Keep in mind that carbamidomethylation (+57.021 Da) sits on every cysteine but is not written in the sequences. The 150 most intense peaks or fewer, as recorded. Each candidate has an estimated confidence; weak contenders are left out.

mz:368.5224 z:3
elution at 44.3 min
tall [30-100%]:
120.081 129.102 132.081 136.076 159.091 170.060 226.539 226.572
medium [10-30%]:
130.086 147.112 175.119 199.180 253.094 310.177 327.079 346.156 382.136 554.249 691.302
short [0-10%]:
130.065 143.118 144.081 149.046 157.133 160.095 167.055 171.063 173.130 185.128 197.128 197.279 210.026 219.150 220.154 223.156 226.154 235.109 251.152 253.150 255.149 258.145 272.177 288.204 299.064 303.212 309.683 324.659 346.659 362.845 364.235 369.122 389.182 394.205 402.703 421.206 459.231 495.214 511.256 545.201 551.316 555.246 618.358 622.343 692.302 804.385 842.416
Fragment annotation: 147.11 (y1 +K), 310.18 (y2 +Y), 554.25 (y4 +DE), 691.30 (y5 +H), 346.16 (y5++), 804.39 (y6 +I), 402.70 (y6++), 459.23 (y7++ +L), 129.10 (y1-H2O), 130.09 (y1-NH3), 421.21 (y3-H2O), 272.18 (a2), 362.85 (precursor-NH3+++), 364.24 (int. LIH), 382.14 (int. HDE), 545.20 (int. HDEY), 136.08 (immonium Y), 159.09 (immonium W), 160.10 (immonium W iso1), 346.66 (y5++ iso1), 692.30 (y5 iso1)
Call: WLIHDEYK
Confidence: near certain
Modifications: none; Mass error: +0.6 ppm; Share of listed intensity explained: 38%; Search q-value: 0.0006; Precursor neutral mass: 1102.545 Da

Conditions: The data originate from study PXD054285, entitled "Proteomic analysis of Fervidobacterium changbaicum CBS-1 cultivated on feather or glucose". The sample was prepared from Fervidobacterium changbaicum. Recorded for this sample: strain: CBS-1; genome: CP026721. Digestion: trypsin. Acquisition instrument: Orbitrap Exploris 480.